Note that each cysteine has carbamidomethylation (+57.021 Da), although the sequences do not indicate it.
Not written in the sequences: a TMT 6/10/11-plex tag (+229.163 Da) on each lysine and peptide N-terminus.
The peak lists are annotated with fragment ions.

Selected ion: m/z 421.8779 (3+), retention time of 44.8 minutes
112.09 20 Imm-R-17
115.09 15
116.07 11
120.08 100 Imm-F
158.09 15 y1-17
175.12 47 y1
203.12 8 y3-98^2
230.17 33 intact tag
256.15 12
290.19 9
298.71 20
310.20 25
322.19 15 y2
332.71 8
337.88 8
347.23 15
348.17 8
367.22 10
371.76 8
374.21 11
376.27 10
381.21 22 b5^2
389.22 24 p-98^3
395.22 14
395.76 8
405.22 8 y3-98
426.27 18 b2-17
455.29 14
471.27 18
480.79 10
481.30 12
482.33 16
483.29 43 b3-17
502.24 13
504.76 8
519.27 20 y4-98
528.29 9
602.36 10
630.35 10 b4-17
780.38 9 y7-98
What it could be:
1) RGGFNT[+79.9663]FR: 99%
Modifications: phosphorylation on T6
Calculated mass: 1262.6124 Da
Precursor mass error: -0.4 ppm
Intensity explained: 57%
Bond coverage: 3 of 7
From protein: Probable ATP-dependent RNA helicase DDX5 (DDX5, P17844)

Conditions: The specimen is from Homo sapiens. Conditions of this sample: material: biliary tract cancer cells; strain: KKU-100; time: 30 min; extract: Fe(III)-IMAC phosphopeptide enrichment. Proteins were digested with trypsin. Spectrometer: Q Exactive.